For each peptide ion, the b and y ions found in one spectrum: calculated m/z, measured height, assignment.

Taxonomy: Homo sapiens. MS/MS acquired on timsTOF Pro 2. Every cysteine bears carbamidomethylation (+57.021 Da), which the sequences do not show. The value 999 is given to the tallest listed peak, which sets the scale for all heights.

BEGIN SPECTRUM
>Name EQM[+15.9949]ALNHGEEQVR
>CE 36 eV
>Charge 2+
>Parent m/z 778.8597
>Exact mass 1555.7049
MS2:
1. 402.25   849 y3
2. 405.14   575 b3
3. 531.29   999 y4
4. 717.35   824 y6
5. 854.41   549 y7
6. 968.45   624 y8
7. 1081.54   250 y9
END SPECTRUM

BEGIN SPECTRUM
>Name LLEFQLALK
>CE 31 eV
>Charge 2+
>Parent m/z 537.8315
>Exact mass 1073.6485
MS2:
1. 227.18   305 b2
2. 260.20   999 y2
3. 331.23   560 y3
4. 356.22   646 b3
5. 444.32   487 y4
6. 572.38   122 y5
7. 631.34   317 b5
8. 719.45   792 y6
9. 815.47   292 b7
10. 848.49   719 y7
11. 961.57   414 y8
END SPECTRUM

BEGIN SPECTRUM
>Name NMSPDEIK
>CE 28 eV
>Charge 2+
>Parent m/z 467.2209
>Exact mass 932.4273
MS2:
1. 246.09   283 b2
2. 260.20   224 y2
3. 333.12   134 b3
4. 389.24   256 y3
5. 430.18   59 b4
6. 504.27   128 y4
7. 601.32   999 y5
8. 688.35   785 y6
9. 819.39   347 y7
END SPECTRUM

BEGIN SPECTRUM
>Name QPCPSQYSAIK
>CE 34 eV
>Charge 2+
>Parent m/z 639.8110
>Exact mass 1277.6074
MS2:
1. 226.12   426 b2
2. 260.20   272 y2
3. 331.23   301 y3
4. 386.15   345 b3
5. 418.27   735 y4
6. 570.23   220 b5
7. 581.33   397 y5
8. 709.39   521 y6
9. 796.42   323 y7
10. 893.47   999 y8
11. 948.39   257 b8
12. 1019.43   73 b9
13. 1053.50   257 y9
END SPECTRUM